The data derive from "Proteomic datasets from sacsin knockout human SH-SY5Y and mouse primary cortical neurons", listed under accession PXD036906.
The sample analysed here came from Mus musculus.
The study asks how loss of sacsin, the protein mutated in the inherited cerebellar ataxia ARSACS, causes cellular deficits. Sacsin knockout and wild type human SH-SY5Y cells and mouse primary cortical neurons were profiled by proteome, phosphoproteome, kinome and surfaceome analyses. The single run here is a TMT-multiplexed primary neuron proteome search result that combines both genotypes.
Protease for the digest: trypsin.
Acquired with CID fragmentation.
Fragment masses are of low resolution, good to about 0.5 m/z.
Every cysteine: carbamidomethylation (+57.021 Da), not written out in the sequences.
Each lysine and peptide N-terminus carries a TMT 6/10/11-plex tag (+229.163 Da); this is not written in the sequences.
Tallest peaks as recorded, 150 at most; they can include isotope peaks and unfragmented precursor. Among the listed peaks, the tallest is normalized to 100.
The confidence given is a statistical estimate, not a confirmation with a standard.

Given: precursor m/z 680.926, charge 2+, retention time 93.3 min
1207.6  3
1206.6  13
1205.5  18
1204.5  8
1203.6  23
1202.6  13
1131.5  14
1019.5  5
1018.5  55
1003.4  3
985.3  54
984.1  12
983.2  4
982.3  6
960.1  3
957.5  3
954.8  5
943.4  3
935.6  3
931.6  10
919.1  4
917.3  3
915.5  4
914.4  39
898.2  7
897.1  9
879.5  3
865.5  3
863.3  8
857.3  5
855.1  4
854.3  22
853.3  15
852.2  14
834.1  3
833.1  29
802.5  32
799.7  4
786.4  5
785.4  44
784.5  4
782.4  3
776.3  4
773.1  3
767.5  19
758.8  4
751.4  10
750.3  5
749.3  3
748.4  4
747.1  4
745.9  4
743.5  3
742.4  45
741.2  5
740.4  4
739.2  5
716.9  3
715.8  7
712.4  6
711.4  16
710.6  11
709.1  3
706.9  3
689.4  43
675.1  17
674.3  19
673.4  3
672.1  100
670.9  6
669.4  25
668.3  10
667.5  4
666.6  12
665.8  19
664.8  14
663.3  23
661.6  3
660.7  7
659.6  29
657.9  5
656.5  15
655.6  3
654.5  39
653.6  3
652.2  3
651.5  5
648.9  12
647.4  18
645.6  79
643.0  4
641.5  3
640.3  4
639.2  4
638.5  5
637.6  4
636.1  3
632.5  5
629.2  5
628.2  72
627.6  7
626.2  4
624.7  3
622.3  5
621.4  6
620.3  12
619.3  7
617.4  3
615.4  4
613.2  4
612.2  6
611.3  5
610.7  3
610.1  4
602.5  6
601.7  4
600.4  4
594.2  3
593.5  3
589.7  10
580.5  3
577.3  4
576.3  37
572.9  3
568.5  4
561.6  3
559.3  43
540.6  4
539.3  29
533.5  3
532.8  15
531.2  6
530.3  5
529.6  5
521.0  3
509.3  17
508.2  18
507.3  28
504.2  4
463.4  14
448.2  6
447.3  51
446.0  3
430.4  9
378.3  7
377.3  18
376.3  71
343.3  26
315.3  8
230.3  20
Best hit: ISEIIEAK
Estimated confidence: 0.99
Other contenders: none
Modifications: only the fixed ones
Elemental formula: C56[13C]8H111N11[15N]2O18
Calculated monoisotopic mass: 1359.8379 Da
Cleavages seen: 7 of 7
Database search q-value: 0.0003
Matched peaks:
672.1 parent-H2O(2+)
376.3 y1
1018.5 y7
985.3 b7
447.3 y2
785.4 b5
689.4 y4
559.3 b3
654.5 b4-H2O
914.4 b6
576.3 y3
802.5 y5
343.3 b1
767.5 b5-H2O
377.3 y1 M+1
931.6 y6
430.4 b2
315.3 a1
448.2 y2 M+1
531.2 a3
1019.5 y7 M+1
786.4 b5 M+1
784.5 y5-H2O
915.5 b6 M+1
577.3 y3 M+1
655.6 b4-H2O M+1